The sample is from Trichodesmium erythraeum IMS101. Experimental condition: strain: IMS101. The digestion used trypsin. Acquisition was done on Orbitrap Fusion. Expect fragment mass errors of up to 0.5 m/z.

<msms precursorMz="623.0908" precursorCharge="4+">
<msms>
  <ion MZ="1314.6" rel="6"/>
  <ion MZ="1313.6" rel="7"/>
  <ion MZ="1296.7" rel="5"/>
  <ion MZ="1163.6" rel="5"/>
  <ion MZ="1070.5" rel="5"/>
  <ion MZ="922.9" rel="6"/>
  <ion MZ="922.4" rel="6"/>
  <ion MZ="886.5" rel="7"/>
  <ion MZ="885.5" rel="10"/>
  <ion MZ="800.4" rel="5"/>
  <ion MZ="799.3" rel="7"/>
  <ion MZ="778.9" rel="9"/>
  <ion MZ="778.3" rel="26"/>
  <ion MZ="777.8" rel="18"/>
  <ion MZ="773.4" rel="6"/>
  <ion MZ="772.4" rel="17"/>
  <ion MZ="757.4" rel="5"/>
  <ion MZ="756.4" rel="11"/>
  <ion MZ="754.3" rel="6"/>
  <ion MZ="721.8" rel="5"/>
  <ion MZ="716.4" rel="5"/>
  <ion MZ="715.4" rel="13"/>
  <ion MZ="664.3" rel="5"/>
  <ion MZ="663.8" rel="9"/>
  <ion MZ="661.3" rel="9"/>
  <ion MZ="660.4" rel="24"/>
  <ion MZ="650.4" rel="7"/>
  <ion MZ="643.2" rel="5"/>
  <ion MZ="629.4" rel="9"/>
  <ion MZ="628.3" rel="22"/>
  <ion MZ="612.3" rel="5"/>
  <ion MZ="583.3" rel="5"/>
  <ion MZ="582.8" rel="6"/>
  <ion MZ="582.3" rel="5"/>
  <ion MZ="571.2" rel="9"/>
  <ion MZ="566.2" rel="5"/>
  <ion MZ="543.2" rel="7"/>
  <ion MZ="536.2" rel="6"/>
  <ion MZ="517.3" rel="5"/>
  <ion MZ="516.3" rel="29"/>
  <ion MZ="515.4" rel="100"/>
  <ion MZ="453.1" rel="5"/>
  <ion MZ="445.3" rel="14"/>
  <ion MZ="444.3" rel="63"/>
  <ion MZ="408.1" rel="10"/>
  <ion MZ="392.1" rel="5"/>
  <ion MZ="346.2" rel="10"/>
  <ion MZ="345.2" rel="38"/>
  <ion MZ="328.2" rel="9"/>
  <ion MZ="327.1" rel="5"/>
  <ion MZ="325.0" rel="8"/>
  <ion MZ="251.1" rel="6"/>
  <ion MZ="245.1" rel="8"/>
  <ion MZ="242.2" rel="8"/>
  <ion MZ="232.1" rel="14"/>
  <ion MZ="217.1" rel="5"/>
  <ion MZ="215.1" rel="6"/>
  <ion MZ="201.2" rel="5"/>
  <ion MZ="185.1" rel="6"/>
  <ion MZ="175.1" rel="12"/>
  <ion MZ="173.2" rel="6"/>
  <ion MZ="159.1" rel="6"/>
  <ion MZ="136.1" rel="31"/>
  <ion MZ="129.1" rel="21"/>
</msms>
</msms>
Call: LKGESLKPFYYIDYGSLAVIGR
Assignment confidence: 99%
PTMs: none; Elemental formula: C118H181N27O32; Matched intensity: 57%; Source protein: NADH:ubiquinone reductase (non-electrogenic) (Tery_2062, Q113M1); Residues: 351-372; Protein's organism: Trichodesmium erythraeum; Precursor neutral mass: 2488.334 Da; Order not fixed by the main ion series: L1-K2, G3-K7, P8-D13, S16-L17
Fragment assignments:
imm Y 136.1
y3^2 173.2
y1 175.1
y2 232.1
b2 242.2
y3-NH3 328.2
y3 345.2
y4 444.3
y4 13C 445.3
y5 515.4
y5 13C 516.3
y6 or b6 628.3
y12^2 or b11^2 663.8
y7 715.4
y7 13C 716.4
b7 756.4
b7 13C 757.4
y8 772.4
y8 13C 773.4
b13^2 778.3